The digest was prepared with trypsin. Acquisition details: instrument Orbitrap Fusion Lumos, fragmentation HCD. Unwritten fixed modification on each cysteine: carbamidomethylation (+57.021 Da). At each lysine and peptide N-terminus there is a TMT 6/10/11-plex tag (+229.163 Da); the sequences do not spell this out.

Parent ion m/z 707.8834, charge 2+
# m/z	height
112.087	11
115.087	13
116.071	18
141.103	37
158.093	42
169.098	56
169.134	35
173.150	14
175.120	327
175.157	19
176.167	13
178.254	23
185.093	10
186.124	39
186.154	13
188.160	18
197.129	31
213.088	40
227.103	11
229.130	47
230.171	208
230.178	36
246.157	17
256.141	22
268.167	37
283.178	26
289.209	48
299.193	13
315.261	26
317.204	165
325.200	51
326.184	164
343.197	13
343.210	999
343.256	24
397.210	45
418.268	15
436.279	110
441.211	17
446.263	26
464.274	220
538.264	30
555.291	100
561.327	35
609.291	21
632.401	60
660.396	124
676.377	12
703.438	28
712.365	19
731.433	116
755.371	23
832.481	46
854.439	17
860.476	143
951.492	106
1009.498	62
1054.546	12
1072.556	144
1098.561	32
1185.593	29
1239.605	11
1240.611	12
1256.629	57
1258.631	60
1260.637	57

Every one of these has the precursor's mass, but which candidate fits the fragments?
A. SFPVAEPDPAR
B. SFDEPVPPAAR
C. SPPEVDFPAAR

A

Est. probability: 99%
Peak assignments:
m/z 175.120: y1
m/z 246.157: y2
m/z 343.210: y3
m/z 555.291: y5
m/z 755.371: y7
m/z 854.439: y8
m/z 951.492: y9
m/z 1098.561: y10
m/z 317.204: b1
m/z 464.274: b2
m/z 561.327: b3
m/z 660.396: b4
m/z 731.433: b5
m/z 860.476: b6
m/z 1072.556: b8
m/z 158.093: y1-NH3
m/z 229.130: y2-NH3
m/z 325.200: y3-H2O
m/z 326.184: y3-NH3
m/z 441.211: y4-NH3
m/z 538.264: y5-NH3
m/z 446.263: b2-H2O
m/z 1054.546: b8-H2O
m/z 289.209: a1
m/z 436.279: a2
m/z 632.401: a4
m/z 703.438: a5
m/z 832.481: a6
m/z 141.103: int PA-CO
m/z 169.098: int PA
m/z 169.134: int PV-CO
m/z 185.093: int PD-CO
m/z 197.129: int PV
m/z 213.088: int PD
m/z 227.103: int EP
m/z 268.167: int PVA
m/z 397.210: int PVAE
m/z 609.291: int PVAEPD
m/z 112.087: imm R-NH3
m/z 230.171: cleaved tag